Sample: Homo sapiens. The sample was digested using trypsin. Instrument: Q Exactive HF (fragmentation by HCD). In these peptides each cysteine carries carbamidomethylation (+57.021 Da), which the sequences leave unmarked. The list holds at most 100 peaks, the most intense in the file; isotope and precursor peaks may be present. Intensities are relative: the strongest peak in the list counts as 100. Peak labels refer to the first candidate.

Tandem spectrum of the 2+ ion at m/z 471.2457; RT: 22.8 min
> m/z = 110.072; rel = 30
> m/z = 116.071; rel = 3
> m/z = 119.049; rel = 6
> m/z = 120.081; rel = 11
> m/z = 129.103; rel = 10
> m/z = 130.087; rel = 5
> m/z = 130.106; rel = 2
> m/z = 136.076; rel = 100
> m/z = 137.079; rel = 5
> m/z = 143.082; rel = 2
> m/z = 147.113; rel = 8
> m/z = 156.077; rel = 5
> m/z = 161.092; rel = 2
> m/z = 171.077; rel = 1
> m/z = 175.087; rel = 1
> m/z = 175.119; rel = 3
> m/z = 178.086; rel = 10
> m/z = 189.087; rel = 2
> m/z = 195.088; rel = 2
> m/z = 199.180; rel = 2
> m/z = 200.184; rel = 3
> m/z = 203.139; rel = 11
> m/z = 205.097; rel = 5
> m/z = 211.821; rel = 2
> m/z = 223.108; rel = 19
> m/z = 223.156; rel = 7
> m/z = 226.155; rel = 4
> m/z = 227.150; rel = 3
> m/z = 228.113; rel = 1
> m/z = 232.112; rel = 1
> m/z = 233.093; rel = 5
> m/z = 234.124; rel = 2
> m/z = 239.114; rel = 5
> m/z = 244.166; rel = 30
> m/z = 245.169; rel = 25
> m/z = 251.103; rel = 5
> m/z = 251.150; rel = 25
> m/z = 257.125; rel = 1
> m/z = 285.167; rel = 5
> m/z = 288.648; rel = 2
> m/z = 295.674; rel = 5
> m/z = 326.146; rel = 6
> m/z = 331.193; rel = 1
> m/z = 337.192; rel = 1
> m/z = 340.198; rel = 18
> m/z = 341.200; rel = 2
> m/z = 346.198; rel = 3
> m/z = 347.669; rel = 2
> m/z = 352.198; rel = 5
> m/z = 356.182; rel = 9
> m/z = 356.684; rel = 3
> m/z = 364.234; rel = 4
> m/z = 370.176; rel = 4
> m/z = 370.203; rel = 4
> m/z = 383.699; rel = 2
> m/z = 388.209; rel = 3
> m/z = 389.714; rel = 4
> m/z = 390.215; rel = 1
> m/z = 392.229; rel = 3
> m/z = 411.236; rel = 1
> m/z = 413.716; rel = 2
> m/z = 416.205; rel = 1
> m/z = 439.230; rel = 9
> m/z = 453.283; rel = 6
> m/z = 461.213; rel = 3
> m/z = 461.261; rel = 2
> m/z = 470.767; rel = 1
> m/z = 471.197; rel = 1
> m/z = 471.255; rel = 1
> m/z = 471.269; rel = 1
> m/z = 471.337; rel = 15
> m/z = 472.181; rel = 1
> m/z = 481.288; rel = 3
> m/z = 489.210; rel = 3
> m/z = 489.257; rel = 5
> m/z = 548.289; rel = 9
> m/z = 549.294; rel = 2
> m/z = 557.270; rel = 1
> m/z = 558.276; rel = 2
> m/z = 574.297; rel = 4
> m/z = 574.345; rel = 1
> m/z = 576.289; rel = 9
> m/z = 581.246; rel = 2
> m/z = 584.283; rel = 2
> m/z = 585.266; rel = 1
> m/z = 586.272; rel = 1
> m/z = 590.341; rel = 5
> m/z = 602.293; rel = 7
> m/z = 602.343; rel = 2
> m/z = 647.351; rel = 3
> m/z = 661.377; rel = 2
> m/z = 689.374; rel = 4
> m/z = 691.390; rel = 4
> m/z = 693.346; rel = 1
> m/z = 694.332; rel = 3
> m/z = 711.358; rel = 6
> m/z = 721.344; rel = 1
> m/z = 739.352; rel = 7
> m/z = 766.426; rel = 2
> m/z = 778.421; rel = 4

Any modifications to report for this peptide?
The answer is no.

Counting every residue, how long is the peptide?
Number of residues: 8.

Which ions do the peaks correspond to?
  203.139 y2
  340.198 y3
  453.283 y4
  590.341 y5
  295.674 y5²⁺
  691.390 y6
  346.198 y6²⁺
  778.421 y7
  389.714 y7²⁺
  251.103 b2
  489.210 b4
  602.293 b5
  739.352 b6
  370.176 b6²⁺
  337.192 y6-H2O²⁺
  233.093 b2-H2O
  584.283 b5-H2O
  721.344 b6-H2O
  223.108 a2
  461.213 a4
  574.297 a5
  711.358 a6
  161.092 int. ST-CO
  171.077 int. ST-H2O
  189.087 int. ST
  223.156 int. HL-CO
  239.114 int. TH
  251.150 int. HL
  326.146 int. STH
  352.198 int. THL
  364.234 int. LHL
  388.209 int. HLH
  439.230 int. STHL
  489.257 int. THLH
  110.072 H immonium
  136.076 Y immonium
  137.079 Y immonium isotope
  341.200 y3 isotope
  390.215 y7²⁺ isotope

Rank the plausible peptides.
1. YSTHLHLA - 99%

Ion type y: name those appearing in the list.
y2, y3, y4, y5, y6 and y7.